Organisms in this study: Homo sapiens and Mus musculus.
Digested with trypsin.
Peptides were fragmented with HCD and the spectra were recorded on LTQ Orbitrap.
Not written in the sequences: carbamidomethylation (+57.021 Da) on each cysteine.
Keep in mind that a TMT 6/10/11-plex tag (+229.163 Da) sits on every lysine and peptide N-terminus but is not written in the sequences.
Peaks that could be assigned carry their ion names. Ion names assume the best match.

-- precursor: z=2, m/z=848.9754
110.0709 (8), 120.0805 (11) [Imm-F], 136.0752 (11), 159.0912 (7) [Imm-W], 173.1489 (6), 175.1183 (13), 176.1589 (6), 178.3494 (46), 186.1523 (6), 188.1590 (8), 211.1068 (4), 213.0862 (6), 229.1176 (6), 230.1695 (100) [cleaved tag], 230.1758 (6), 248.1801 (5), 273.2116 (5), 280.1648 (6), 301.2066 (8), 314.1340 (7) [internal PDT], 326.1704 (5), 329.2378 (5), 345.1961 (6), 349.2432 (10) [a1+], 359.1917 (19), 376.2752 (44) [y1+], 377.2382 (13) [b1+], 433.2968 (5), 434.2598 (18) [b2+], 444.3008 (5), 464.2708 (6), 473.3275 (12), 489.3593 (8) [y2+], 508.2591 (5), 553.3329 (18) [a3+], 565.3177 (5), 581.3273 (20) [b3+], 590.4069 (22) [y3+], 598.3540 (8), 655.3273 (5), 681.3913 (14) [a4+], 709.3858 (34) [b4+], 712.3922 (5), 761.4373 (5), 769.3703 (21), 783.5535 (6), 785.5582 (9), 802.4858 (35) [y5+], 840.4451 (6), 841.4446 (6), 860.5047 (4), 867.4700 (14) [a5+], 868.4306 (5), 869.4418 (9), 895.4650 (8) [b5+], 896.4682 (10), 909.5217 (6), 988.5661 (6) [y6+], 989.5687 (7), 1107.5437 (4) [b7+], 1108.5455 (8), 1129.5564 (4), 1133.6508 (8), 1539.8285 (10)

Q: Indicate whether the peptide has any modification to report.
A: No, none.

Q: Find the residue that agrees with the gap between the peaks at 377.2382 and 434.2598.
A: Taking the difference yields 57.0216, in agreement with glycine (G), residue mass 57.0215.

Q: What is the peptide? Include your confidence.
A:
#1 FGFQWPDTLK [0.99]